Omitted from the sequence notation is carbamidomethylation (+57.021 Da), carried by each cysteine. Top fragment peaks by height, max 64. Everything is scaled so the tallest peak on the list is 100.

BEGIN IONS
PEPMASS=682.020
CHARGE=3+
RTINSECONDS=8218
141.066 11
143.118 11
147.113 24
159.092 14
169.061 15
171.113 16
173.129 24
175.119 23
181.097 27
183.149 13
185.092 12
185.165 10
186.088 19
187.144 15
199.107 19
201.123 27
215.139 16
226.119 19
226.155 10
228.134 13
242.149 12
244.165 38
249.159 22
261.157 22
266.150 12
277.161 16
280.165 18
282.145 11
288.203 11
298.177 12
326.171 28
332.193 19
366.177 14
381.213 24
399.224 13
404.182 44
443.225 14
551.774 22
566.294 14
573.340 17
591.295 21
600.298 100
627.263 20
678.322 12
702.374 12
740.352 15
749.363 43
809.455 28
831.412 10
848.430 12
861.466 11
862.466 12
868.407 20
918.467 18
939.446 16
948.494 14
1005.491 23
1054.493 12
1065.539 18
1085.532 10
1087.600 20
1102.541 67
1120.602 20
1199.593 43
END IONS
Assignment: ANPTVTLFPPSSEELQANK selected as M+1
Confidence in the match: fairly confident
Also possible: nothing close
PTMs: none
Molecular formula: C90H143N23O31
Monoisotopic mass: 2042.0320 Da
Matched intensity: 43%
Precursor neutral mass: 2043.038 Da (M+1 peak)
Peak identities: 147.113: y1, 169.061: b2-NH3, 186.088: b2, 261.157: y2, 280.165: PTV-H2O internal, 282.145: PPS internal, 298.177: PTV internal, 332.193: y3, 366.177: b4-H2O, 399.224: PTVT internal, 443.225: y4-NH3, 551.774: y10 2+, 566.294: b6-H2O, 573.340: y5, 591.295: y11-H2O 2+, 600.298: y11 2+, 627.263: PPSSEE internal, 702.374: y6, 831.412: y7, 918.467: y8, 1005.491: y9, 1085.532: y10-NH3, 1102.541: y10, 1199.593: y11

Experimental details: The sample was obtained from Homo sapiens. The sample: material: colon mucosa biopsy (sigmoid); clinical group: healthy control; method: nanoLC C18, Q Exactive Plus, positive DDA, label-free. Protease for the digest: trypsin. Precursors were fragmented using HCD.